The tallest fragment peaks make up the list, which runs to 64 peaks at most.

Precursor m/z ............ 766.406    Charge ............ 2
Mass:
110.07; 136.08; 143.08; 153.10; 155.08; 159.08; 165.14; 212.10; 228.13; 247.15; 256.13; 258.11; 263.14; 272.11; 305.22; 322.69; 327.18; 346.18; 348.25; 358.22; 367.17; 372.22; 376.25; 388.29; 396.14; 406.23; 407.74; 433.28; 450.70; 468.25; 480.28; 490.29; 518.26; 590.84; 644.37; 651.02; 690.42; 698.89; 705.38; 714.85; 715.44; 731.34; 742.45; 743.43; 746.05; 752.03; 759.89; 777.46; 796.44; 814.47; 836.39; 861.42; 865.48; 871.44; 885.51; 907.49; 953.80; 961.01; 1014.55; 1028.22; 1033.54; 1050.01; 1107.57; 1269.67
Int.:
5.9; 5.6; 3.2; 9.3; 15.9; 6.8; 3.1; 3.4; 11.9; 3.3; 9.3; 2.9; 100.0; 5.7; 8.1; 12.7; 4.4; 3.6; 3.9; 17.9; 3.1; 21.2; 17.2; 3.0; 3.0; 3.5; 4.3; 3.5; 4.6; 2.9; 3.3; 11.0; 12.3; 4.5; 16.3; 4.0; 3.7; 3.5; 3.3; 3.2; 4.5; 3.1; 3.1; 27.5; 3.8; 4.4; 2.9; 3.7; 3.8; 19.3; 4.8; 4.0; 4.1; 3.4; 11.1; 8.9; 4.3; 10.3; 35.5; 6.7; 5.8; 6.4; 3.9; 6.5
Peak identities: y2 (263.14) | b9 (1014.55) | b6 (743.43) | b7 (814.47) | b1 (376.25) | b5 (644.37) | internal-GP (155.08) | y5 (518.26) | internal-GVA (228.13) | b8 (885.51) | b3 (490.29) | cleaved tag (305.22) | internal-GT (159.08) | b12 (1269.67) | a6 (715.44) | a1 (348.25) | y3-H2O (346.18) | b2 (433.28) | internal-GGP (212.10) | internal-AA (143.08)
Putative IDs:
  [TMTpro]-AGGPGVAAEPGTPF (confidence 99%)
Calculated mass: 1530.8003 Da
Intensity explained: 57%
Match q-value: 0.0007
From protein: Dystrophia myotonica WD repeat-containing protein (DMWD, Q09019)
Species: Homo sapiens
Precursor neutral mass: 1530.797 Da
Order taken from the database: P4-G5, P10-T12, P13-F14

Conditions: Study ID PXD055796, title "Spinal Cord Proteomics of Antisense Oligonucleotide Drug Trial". The analysed material came from Homo sapiens. Conditions of this sample: run type: fraction series; material: spinal cord tissue; extract: high-pH reversed-phase peptide fraction; fraction: 60. The protein sample was treated with trypsin for digestion. How were the spectra acquired? On Orbitrap Astral, using HCD.